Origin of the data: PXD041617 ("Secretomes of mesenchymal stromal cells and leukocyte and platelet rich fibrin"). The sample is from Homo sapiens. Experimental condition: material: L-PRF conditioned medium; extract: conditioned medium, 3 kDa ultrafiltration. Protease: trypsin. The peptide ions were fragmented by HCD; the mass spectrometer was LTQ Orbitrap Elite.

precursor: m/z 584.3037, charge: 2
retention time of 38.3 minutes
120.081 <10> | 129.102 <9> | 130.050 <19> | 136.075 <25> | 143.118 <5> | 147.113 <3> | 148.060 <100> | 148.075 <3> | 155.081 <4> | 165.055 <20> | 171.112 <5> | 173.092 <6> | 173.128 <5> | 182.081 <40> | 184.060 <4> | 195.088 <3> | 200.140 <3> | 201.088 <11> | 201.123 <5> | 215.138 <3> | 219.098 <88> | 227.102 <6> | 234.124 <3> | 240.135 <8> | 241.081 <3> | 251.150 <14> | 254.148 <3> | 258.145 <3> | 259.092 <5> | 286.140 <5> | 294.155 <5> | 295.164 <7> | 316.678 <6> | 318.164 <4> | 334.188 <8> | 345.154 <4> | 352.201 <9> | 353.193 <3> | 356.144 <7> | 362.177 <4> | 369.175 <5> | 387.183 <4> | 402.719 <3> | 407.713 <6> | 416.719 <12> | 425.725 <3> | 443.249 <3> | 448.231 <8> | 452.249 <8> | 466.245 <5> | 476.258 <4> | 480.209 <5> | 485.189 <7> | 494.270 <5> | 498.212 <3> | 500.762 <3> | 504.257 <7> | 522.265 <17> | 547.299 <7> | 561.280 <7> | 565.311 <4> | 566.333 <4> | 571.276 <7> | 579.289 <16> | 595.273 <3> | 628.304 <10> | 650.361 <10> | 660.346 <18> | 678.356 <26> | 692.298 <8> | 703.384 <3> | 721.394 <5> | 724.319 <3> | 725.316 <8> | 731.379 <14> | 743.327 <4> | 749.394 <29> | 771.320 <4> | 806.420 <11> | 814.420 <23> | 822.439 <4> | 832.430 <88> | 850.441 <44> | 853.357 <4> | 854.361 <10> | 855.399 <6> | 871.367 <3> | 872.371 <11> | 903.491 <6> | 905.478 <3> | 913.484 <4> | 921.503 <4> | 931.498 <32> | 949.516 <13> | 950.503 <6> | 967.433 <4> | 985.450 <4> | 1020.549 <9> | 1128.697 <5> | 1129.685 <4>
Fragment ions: y1 +E 148.060; y2 +A 219.098; y3 +V 318.164; b3 +EGV 286.140; b5 +VH 522.265; b6 +G 579.289; b7 +V 678.356; b8 +A 749.394; b9 +T 850.441; b9^2 425.725; b10 +V 949.516; b11 +A 1020.549; y1-H2O 130.050; y2-H2O 201.088; b5-H2O 504.257; b6-H2O 561.280; b7-H2O 660.346; b8-H2O 731.379; b9-H2O 832.430; b9-H2O^2 416.719; b10-H2O 931.498; a3 258.145; a5 494.270; a7 650.361; a8 721.394; internal-VA-CO 143.118; internal-AT-H2O 155.081; internal-VA 171.112; internal-AT 173.092; internal-TV-CO 173.128; internal-HG 195.088; internal-TV 201.123; internal-VHG 294.155
Sequence: EGVVHGVATVAE - 99%
Molecular formula: C50H82N14O18
Share of listed intensity explained: 58%
Organism: Homo sapiens
Observed mass: 1166.593 Da
Termini: one end was not made by the enzyme
Residues the ladder does not order: E1-V3, V4-H5